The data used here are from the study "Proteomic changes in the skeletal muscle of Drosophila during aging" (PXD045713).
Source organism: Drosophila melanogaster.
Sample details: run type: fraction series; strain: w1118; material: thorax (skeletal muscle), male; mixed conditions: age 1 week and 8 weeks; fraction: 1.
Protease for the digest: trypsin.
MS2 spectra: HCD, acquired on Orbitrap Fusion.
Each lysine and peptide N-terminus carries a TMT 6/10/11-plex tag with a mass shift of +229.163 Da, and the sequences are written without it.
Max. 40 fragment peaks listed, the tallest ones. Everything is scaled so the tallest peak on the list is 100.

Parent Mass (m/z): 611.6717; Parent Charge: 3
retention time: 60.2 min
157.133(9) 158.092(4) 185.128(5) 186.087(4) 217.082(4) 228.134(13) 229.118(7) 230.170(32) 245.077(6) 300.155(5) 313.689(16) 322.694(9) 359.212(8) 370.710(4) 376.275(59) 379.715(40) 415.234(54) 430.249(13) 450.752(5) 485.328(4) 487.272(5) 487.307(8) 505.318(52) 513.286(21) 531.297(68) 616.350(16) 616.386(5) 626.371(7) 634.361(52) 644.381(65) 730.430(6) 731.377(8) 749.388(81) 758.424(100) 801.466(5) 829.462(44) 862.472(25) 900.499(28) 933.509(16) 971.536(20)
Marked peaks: 376.275 y1 +K, 505.318 y2 +E, 634.361 y3 +E, 749.388 y4 +D, 862.472 y5 +L, 933.509 y6 +A, 359.212 b1 +E, 430.249 b2 +A, 531.297 b3 +T, 644.381 b4 +L, 758.424 b5 +N, 829.462 b6 +A, 900.499 b7 +A, 971.536 b8 +A, 487.307 y2-H2O, 616.350 y3-H2O, 731.377 y4-H2O, 513.286 b3-H2O, 626.371 b4-H2O, 616.386 a4, 730.430 a5, 801.466 a6, 157.133 int(AL-CO), 158.092 int(NA-CO), 185.128 int(AL), 186.087 int(NA), 217.082 int(DE-CO), 228.134 int(LN), 229.118 int(LD), 245.077 int(DE), 300.155 int(ALD), 230.170 intact tag
What it could be:
1) EATLNAAALDEEK [confident]
Calculated mass: 1831.9933 Da | Bonds covered: 12 of 12 | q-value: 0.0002 | Order taken from the database: none